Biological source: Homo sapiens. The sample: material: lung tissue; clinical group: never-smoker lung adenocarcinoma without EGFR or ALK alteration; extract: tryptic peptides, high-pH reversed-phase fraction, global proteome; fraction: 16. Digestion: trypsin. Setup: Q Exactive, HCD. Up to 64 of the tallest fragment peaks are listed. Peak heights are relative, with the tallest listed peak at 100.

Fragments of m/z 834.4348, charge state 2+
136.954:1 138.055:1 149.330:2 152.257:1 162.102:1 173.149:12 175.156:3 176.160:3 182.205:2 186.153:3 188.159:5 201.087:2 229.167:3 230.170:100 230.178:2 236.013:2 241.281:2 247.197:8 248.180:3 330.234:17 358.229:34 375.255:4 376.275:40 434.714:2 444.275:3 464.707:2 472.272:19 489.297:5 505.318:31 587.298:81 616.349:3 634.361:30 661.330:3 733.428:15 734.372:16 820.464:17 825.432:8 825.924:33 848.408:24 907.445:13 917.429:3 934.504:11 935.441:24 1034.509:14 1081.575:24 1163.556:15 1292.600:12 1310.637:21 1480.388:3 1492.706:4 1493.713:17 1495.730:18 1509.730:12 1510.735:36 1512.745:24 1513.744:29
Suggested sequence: [+229.1629]-QNDFNSVEEK[+229.1629]
Match confidence: secure
Competing matches: n/a
Matched intensity: 74%
Bonds covered: 9 of 9
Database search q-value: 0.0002
Protein match: Complement component C7 (C7, P10643)
Protein's organism: Homo sapiens
Peak assignments:
- y1, 376.275
- y2, 505.318
- y3, 634.361
- y4, 733.428
- y5, 820.464
- y6, 934.504
- y7, 1081.575
- y9, 1310.637
- b1, 358.229
- b2, 472.272
- b3, 587.298
- b4, 734.372
- b5, 848.408
- b6, 935.441
- b7, 1034.509
- b8, 1163.556
- b9, 1292.600
- y3-H2O, 616.349
- b6-H2O, 917.429
- a1, 330.234
- a2, 444.275
- a6, 907.445
- p-H2O++, 825.432
- p-NH3++, 825.924
- tag ion, 230.170